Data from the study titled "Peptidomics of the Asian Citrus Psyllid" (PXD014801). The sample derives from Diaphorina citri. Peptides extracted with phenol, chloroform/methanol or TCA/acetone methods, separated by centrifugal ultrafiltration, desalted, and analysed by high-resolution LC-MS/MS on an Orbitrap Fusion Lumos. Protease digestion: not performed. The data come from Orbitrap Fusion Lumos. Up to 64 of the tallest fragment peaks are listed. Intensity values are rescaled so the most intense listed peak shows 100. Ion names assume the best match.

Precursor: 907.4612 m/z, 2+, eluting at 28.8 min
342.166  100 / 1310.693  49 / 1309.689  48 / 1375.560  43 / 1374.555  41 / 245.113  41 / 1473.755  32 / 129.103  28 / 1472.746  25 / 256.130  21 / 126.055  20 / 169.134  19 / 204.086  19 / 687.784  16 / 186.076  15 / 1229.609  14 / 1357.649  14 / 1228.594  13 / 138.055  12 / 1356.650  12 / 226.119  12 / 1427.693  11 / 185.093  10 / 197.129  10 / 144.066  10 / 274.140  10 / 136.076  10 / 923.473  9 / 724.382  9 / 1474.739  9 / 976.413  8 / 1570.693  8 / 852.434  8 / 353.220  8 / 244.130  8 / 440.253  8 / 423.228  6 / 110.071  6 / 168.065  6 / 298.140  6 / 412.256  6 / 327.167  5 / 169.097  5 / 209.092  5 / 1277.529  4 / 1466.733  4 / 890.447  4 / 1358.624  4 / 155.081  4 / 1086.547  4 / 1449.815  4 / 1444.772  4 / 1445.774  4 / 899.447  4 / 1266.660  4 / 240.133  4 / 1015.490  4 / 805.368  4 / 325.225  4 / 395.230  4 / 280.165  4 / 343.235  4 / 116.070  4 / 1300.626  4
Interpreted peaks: 342.166 (y3), 1310.693 (b14 13C), 1309.689 (b14), 245.113 (y2), 1473.755 (b15 13C), 1472.746 (b15), 256.130 (b3-H2O), 1357.649 (y13 13C), 1228.594 (y11), 1356.650 (y13), 226.119 (int. GAP), 1427.693 (y14), 185.093 (b2-H2O), 274.140 (b3), 136.076 (imm Y), 440.253 (b5-H2O)
Likeliest peptide: TTAIAGAPIRGNADYPPE
Probability correct: 0.90
Mods: none; Formula: C79H124N22O27; Theoretical neutral mass: 1812.9006 Da; Mass error: +4.0 ppm; Explained intensity: 49%; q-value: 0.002; From protein: Death-associated protein 1 (LOC103518836, A0A1S3DJB6); Taxon: Diaphorina citri; Observed mass: 1812.908 Da; Residues whose order the peaks leave open: T1-A3, G6-A7, P8-D14, P17-E18